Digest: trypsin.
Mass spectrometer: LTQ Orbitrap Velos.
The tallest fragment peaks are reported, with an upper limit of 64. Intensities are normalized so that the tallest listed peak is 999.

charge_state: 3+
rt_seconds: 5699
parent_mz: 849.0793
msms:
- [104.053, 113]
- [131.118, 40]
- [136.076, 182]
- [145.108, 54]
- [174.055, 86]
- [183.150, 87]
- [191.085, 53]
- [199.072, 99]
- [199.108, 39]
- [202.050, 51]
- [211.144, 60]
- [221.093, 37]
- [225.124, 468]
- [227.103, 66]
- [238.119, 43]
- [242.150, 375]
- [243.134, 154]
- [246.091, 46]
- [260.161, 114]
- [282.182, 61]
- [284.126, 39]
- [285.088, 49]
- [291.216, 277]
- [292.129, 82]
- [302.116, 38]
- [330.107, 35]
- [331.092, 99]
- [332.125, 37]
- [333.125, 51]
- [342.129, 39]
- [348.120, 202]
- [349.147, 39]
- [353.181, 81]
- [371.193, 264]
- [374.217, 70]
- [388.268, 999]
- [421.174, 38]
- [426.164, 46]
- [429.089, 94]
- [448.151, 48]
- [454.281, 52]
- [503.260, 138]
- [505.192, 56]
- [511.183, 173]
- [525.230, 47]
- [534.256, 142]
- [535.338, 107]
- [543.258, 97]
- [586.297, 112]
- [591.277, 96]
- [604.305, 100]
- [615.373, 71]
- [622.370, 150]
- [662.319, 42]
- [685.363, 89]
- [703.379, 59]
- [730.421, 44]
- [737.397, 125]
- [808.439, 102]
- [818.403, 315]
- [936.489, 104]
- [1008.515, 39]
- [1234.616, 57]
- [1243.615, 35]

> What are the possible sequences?
[+42.0106]-SLQYGAEETPLAGSYGAADSFPK[+144.1021]
Conf.: 0.99

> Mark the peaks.
388.268,y2
225.124,b2-H2O
242.150,int. LQ
291.216,y1
371.193,b3
136.076,imm Y
243.134,b2
622.370,y4
534.256,b4
737.397,y5
535.338,y3
936.489,y8
808.439,y6
591.277,b5
183.150,int. PL-CO
292.129,int. QY
353.181,b3-H2O
282.182,int. PLA
211.144,int. PL
145.108,whole tag
662.319,b6
199.108,int. TP
421.174,int. YGAE
221.093,int. YG
1243.615,y11

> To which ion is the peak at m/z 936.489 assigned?
The ion observed at m/z 936.489 is y8. It represents the last 8 residues (GAADSFPK), charge 1+.

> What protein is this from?
Ras-related GTP-binding protein C (RRAGC, Q9HB90), residues 2 to 24.

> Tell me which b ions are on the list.
b2, b3, b4, b5 and b6.